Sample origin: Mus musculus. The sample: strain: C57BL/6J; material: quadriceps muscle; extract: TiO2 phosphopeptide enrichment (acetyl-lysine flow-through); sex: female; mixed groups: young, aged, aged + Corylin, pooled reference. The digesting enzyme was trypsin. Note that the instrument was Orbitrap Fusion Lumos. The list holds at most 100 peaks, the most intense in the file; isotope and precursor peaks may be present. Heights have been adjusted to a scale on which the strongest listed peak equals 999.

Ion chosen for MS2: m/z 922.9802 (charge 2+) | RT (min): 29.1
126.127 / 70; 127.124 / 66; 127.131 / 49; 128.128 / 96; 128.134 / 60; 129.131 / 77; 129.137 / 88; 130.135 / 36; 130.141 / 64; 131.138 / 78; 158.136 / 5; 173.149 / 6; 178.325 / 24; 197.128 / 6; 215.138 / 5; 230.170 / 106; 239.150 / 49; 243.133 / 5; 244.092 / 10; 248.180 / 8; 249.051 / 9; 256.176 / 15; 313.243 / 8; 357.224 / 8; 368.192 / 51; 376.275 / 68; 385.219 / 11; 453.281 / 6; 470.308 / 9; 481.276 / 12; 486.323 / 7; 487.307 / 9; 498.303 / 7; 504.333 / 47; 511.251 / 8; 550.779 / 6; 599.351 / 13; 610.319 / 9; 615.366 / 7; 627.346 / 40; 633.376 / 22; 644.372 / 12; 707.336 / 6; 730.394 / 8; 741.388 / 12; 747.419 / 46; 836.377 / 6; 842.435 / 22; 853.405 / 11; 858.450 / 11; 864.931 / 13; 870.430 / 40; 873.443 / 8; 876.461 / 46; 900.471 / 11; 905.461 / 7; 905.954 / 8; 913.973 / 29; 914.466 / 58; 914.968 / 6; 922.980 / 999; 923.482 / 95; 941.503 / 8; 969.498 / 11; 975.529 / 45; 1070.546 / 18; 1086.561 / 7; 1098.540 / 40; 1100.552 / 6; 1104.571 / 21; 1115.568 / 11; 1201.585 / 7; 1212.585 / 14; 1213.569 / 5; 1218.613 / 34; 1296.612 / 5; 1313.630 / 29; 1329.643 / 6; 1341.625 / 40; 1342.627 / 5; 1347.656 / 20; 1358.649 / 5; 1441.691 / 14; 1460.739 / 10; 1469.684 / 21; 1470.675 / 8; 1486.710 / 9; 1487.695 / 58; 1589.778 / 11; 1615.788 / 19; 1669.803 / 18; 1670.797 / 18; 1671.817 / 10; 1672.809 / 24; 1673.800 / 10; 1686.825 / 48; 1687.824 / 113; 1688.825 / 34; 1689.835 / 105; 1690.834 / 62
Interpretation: VRELENEVENEQK[TMT6plex]
Confidence: 0.99
Modified residues: a TMT 6/10/11-plex tag on K13 | Theoretical neutral mass: 1843.9479 Da | Mass error: -1.1 ppm | Bond coverage: 12 of 12 | Organism: Mus musculus | Measured neutral mass: 1843.946 Da | Residues whose order the peaks leave open: none
Annotated peaks:
- 376.275: y1
- 504.333: y2
- 633.376: y3
- 747.419: y4
- 876.461: y5
- 975.529: y6
- 1104.571: y7
- 1218.613: y8
- 1347.656: y9
- 1460.739: y10
- 1589.778: y11
- 873.443: y12++
- 256.176: b2
- 385.219: b3
- 498.303: b4
- 627.346: b5
- 741.388: b6
- 870.430: b7
- 969.498: b8
- 1098.540: b9
- 1212.585: b10
- 1341.625: b11
- 1469.684: b12
- 486.323: y2-H2O
- 487.307: y2-NH3
- 615.366: y3-H2O
- 730.394: y4-NH3
- 858.450: y5-H2O
- 1086.561: y7-H2O
- 1201.585: y8-NH3
- 1329.643: y9-H2O
- 864.931: y12-NH3++
- 239.150: b2-NH3
- 368.192: b3-NH3
- 481.276: b4-NH3
- 610.319: b5-NH3
- 853.405: b7-NH3
- 357.224: a3
- 470.308: a4
- 599.351: a5
- 842.435: a7
- 941.503: a8
- 1070.546: a9
- 1313.630: a11
- 1441.691: a12
- 913.973: p-H2O++
- 914.466: p-NH3++
- 922.980: p++
- 215.138: EL-CO internal
- 243.133: EL internal
- 244.092: EN internal
- 230.170: intact tag
- 126.127: reporter ion
- 127.124: reporter ion
- 127.131: reporter ion
- 128.128: reporter ion
- 128.134: reporter ion
- 129.131: reporter ion
- 129.137: reporter ion
- 130.135: reporter ion
- 130.141: reporter ion
- 131.138: reporter ion
- 914.968: p-NH3++ iso1
- 923.482: p++ iso1
- 1342.627: b11 iso1
- 1470.675: b12 iso1